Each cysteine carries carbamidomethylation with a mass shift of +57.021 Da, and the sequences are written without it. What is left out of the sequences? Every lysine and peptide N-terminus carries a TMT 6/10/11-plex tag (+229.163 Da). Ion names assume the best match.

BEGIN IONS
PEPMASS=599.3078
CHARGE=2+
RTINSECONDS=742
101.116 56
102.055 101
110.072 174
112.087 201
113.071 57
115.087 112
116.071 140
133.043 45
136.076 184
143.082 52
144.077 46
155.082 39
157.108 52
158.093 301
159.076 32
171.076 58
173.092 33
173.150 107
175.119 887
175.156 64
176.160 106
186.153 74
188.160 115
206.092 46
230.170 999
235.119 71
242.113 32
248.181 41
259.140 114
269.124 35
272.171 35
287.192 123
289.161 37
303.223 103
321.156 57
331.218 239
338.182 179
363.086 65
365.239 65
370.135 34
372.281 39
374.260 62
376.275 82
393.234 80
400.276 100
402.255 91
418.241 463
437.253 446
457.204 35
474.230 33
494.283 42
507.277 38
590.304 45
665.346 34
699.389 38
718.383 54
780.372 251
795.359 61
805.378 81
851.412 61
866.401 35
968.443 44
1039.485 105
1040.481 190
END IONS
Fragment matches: 175.119 (y(1)), 418.241 (y(4)), 805.378 (y(9)), 393.234 (b(1)), 507.277 (b(3)), 665.346 (b(5)), 780.372 (b(6)), 851.412 (b(7)), 157.108 (y(1)-18), 158.093 (y(1)-17), 259.140 (y(2)-17), 365.239 (a(1)), 590.304 (precursor-18(2+)), 112.087 (Imm-R-17), 136.076 (Imm-Y), 230.170 (whole tag)
Rank 1: YGGTGDAATR
Confidence: secure, 99%
Calculated mass: 1196.5989 Da
Error: +1.8 ppm
Share of listed intensity explained: 49%
Protein match: Aldehyde dehydrogenase, dimeric NADP-preferring (ALDH3A1, P30838)
Position in protein: 305-314
Protein's organism: Homo sapiens

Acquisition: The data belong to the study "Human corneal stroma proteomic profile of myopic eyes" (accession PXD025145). Organism(s): Homo sapiens. Cross-sectional case-control study comparing the corneal stroma proteome of eyes with low versus high myopia, using lenticules removed during small incision lenticule extraction surgery. Nine eyes per group were pooled into three mixtures per group, labelled with TMT and analysed together in one multiplex split into fractions; key proteins were validated by PRM. Sample details: run type: fraction series; material: corneal stroma tissue (surgical lenticule); clinical group: myopia; tmt channels: low myopia (3 pools) and high myopia (3 pools); fraction: fraction 2. The protease used was trypsin. Instrument and fragmentation method: Q Exactive, HCD.